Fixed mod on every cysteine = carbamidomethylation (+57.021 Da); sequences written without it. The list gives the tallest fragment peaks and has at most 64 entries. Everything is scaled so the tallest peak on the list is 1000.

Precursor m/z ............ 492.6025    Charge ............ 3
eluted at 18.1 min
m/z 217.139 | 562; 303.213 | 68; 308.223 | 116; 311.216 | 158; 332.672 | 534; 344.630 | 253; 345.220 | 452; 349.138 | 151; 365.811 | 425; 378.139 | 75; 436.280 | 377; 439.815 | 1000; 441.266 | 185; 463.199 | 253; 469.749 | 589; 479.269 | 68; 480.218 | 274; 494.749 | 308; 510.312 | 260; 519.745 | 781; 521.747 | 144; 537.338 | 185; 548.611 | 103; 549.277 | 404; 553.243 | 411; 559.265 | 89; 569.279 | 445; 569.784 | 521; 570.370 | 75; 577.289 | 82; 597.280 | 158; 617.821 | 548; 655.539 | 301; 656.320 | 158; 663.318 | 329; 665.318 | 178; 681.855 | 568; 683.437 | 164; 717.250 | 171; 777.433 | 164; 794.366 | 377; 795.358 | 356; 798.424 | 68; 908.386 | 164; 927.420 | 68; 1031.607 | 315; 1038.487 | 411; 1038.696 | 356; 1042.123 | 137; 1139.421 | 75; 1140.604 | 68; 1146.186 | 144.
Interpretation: IKPVLMMNKMDR, high
PTMs: none; Molecular formula: C63H114N18O16S3; Monoisotopic mass: 1474.7822 Da; Mass error: +2.3 ppm; Intensity explained: 29%; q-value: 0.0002; Source protein: Elongation factor 2 (EEF2, A0A6P3TM14); Species: Ovis aries
Marked peaks:
463.199 y7^2+
519.745 y8^2+
549.277 y4
569.279 y9^2+
569.784 y9^2+ M+1
663.318 y5
681.855 y11^2+
794.366 y6
908.386 y7-17
1038.487 y8

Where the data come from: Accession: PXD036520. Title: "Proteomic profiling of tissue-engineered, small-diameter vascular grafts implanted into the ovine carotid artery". The sample was obtained from Ovis aries. Peptides were produced with trypsin as the protease. MS/MS acquired on timsTOF Pro.